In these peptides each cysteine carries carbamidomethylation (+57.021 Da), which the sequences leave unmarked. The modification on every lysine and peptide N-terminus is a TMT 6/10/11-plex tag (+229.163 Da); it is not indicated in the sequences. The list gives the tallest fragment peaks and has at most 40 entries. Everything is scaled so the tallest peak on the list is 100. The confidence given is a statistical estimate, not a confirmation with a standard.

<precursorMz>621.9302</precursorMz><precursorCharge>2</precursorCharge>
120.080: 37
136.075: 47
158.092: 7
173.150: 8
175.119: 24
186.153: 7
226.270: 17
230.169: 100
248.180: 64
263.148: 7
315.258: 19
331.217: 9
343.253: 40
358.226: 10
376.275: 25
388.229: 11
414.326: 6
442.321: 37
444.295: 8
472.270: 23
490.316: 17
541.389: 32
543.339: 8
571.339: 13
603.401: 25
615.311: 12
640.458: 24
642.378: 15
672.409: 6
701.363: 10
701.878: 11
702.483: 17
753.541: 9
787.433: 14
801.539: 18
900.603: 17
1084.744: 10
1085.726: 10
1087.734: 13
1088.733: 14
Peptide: LVVVLNK
Estimated confidence: 0.99
Molecular formula: C53[13C]8H109N11[15N]2O13
Share of listed intensity explained: 46%
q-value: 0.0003
Source protein: Selenocysteine-specific elongation factor (EEFSEC, P57772)
Interpreted peaks: tag ion (230.169), a1 (315.258), b1 (343.253), y1 (376.275), a2 (414.326), b2 (442.321), y2 (490.316), b3 (541.389), y3 (603.401), b4 (640.458), b5 (753.541), y5 (801.539), y6 (900.603)

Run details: The origin of the sample is Homo sapiens. Sample conditions: strain: SaOS-2; material: osteosarcoma cells; tmt mix: MST4 overexpression and empty vector control, three replicates each. Proteins were digested with trypsin. The measurements used Orbitrap Fusion as the mass spectrometer and HCD for fragmentation.